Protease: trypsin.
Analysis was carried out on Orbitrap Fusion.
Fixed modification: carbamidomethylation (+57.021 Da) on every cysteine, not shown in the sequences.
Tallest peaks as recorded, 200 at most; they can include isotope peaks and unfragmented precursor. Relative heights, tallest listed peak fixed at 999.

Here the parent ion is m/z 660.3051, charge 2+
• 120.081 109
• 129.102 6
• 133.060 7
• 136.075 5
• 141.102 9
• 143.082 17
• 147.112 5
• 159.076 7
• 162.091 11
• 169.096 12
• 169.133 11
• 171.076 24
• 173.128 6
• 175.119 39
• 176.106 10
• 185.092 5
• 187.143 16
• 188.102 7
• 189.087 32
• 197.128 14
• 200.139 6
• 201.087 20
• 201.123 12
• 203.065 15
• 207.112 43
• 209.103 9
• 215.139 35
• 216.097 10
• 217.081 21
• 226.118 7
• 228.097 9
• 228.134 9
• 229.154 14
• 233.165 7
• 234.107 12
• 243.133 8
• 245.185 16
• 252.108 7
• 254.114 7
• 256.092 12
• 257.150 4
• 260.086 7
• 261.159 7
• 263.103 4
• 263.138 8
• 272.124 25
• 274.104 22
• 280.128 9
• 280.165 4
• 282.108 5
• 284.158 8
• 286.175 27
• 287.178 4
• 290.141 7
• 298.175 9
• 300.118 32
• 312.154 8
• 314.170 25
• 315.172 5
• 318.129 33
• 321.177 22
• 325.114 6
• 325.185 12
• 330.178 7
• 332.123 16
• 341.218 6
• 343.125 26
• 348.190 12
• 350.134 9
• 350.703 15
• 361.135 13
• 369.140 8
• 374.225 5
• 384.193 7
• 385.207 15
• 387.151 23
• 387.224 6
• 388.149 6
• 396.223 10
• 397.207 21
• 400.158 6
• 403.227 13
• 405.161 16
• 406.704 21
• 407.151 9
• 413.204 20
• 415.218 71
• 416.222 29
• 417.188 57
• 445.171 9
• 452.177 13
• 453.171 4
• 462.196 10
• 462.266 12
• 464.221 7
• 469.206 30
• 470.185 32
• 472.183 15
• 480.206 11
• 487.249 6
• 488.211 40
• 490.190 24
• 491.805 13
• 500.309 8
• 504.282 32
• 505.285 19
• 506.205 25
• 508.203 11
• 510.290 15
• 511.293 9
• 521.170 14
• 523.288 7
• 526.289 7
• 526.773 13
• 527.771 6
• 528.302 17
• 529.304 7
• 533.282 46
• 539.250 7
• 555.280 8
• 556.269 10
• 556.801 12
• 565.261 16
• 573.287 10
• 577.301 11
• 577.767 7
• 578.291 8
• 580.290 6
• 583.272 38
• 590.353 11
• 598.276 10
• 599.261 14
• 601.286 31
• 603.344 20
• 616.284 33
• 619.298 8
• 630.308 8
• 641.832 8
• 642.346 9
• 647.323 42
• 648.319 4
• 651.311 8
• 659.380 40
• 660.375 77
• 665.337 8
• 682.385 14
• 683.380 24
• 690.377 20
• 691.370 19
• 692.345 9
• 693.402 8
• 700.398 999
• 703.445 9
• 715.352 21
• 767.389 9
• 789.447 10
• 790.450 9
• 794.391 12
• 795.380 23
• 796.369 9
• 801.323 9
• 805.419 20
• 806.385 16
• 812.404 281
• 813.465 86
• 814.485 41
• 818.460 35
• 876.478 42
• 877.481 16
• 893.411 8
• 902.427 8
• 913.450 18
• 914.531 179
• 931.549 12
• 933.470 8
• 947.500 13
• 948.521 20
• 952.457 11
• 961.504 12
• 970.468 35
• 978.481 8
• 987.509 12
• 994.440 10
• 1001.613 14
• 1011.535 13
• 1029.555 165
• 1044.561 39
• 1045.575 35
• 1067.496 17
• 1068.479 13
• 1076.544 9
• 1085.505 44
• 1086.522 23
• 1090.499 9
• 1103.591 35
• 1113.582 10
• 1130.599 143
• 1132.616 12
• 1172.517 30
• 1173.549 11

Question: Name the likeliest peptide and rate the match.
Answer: FSDGTPVQAHNF
Assignment confidence: 99%

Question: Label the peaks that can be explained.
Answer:
  120.081 immonium F
  207.112 a2
  263.103 y2-NH3
  280.128 y2
  332.123 b3-H2O
  350.134 b3
  400.158 y3-NH3
  406.704 y7 2+
  407.151 b4
  417.188 y3
  480.206 a5
  490.190 b5-H2O
  508.203 b5
  577.767 b11 2+
  599.261 y5-NH3
  616.284 y5
  715.352 y6
  795.380 y7-NH3
  812.404 y7
  913.450 y8
  952.457 y9-H2O
  970.468 y9
  1067.496 y10-H2O
  1068.479 y10-NH3
  1085.505 y10

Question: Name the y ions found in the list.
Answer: y2, y3, y5, y6, y7, y8, y9 and y10.